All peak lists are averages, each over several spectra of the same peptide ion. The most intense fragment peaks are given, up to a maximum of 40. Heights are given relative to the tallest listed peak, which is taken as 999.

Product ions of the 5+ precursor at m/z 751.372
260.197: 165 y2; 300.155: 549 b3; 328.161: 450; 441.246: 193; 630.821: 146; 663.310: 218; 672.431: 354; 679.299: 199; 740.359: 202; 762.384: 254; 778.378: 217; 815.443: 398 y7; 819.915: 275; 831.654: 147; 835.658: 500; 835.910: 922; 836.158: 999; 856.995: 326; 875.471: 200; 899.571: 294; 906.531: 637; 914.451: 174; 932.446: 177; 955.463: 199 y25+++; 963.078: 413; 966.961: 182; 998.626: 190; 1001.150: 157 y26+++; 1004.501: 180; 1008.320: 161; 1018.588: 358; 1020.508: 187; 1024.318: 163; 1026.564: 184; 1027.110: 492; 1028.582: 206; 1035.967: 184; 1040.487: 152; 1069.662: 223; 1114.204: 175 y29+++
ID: VAEIPELHAVSEFIHFAC(+57.02)TSEDIN(+0.98)NLSHALM(+15.99)LK (0.30); alternatively VAEIPELHAVSEFIHFAC(+57.02)TSEDINN(+0.98)LSHALM(+15.99)LK (0.25)
These differ only in where the modification sits.

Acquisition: The sample was sourced from Escherichia coli. Fragment ions were generated by HCD.